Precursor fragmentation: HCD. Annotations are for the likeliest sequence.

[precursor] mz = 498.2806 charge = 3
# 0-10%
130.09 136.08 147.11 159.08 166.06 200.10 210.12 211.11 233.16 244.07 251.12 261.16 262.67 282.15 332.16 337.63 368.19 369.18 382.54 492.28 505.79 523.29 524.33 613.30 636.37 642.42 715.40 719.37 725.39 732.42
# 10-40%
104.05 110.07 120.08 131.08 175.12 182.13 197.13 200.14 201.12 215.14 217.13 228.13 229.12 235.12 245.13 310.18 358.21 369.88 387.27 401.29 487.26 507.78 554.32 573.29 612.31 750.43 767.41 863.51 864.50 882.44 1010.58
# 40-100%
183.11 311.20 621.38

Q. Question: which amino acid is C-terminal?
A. R, that is, arginine.

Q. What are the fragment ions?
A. 175.12: y1 +R | 387.27: y3 +LV | 524.33: y4 +H | 262.67: y4 2+ | 621.38: y5 +P | 311.20: y5 2+ | 750.43: y6 +E | 863.51: y7 +L | 1010.58: y8 +F | 505.79: y8 2+ | 554.32: y9 2+ +P | 228.13: b2 +QV | 732.42: y6-H2O | 210.12: b2-H2O | 211.11: b2-NH3 | 282.15: b3-NH3 | 368.19: b4-H2O | 369.18: b4-NH3 | 612.31: b6-H2O | 613.30: b6-NH3 | 725.39: b7-H2O | 200.14: a2 | 492.28: parent-H2O 3+ | 131.08: internal AS-CO | 159.08: internal AS | 217.13: internal PF-CO | 233.16: internal FL-CO | 235.12: internal PH | 245.13: internal PF | 261.16: internal FL | 332.16: internal SPF | 358.21: internal PFL | 487.26: internal PFLE | 110.07: immonium H | 120.08: immonium F

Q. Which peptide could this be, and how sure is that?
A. QVASPFLEPHLVR - very high, 99%

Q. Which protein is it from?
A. Nuclear pore complex protein Nup155 (NUP155, O75694), residues 1054 to 1066.

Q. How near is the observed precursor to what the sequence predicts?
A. Computed m/z 498.2805, giving +0.1 ppm error.

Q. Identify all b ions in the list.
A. b2.